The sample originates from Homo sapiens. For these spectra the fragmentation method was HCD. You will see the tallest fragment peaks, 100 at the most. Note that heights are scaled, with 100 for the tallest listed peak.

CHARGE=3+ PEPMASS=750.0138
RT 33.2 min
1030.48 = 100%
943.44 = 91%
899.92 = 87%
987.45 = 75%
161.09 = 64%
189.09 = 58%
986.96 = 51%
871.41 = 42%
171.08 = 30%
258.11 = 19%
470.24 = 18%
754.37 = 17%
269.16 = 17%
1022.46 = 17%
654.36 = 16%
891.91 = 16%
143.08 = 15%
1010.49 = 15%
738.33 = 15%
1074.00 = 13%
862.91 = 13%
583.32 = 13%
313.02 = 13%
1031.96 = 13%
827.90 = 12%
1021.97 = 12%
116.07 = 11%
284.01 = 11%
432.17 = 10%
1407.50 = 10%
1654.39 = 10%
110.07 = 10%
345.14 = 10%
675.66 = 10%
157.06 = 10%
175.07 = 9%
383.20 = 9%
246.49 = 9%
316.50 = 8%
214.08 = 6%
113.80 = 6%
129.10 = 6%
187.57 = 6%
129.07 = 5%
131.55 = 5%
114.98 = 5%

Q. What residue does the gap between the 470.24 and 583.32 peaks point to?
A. Peak-to-peak difference 113.08; matches leucine or isoleucine (L/I), residue mass 113.08.

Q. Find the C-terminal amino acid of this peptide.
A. Leucine or isoleucine, i.e. L/I.

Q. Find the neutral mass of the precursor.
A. 2247.020 Da, from (m/z − 1.00728) × 3.

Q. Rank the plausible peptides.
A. TSSSSGSFERPDNNQALSNHL (confidence 0.99)

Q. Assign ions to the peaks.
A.
269.16: y2
383.20: y3
470.24: y4
583.32: y5
654.36: y6
1010.49: y9
754.37: y13++
827.90: y14++
871.41: y15++
899.92: y16++
943.44: y17++
986.96: y18++
1030.48: y19++
1074.00: y20++
189.09: b2
862.91: y15-NH3++
1021.97: y19-NH3++
171.08: b2-H2O
258.11: b3-H2O
345.14: b4-H2O
432.17: b5-H2O
161.09: a2
157.06: internal-SS-H2O
175.07: internal-SS
110.07: imm H
987.45: y18++ isotope

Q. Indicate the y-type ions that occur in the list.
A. y2, y3, y4, y5, y6, y9, y13, y14, y15, y16, y17, y18, y19 and y20.